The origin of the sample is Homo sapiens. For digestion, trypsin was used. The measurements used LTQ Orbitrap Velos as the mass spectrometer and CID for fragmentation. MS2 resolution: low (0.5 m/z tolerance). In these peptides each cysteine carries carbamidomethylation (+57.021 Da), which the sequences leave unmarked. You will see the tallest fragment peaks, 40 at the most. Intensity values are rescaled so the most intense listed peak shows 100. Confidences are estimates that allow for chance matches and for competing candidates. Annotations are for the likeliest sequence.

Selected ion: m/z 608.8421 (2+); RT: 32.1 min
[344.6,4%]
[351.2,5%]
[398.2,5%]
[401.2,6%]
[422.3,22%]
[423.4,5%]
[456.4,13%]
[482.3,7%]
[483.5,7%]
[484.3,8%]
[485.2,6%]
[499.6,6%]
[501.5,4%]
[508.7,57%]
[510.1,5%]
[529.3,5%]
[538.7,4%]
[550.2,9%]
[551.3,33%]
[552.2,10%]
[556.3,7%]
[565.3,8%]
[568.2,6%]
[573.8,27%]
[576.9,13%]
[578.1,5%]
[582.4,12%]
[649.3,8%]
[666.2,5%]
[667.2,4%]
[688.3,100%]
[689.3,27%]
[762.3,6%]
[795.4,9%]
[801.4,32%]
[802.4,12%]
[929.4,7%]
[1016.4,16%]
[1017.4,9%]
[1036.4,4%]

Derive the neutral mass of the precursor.
Using (m/z − 1.00728) × 2, the mass is 1215.670 Da.

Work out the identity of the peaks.
344.6 y6++; 351.2 y3; 401.2 y7++; 422.3 y4; 423.4 y4 13C; 456.4 y8-H2O++; 508.7 y9++; 529.3 b5; 551.3 y5; 552.2 y5 13C; 565.3 y10++; 649.3 b6-NH3; 666.2 b6; 688.3 y6; 689.3 y6 13C; 795.4 b7; 801.4 y7; 802.4 y7 13C; 929.4 y8; 1016.4 y9; 1017.4 y9 13C; 1036.4 b10

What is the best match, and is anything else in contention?
SLSQIHEAAVR[Label:13C(6)] (secure)

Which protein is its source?
Myoferlin (MYOF, Q9NZM1), residues 729 to 739.

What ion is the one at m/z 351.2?
m/z 351.2 = y3; the last 3 residues (AVR), charge 1+.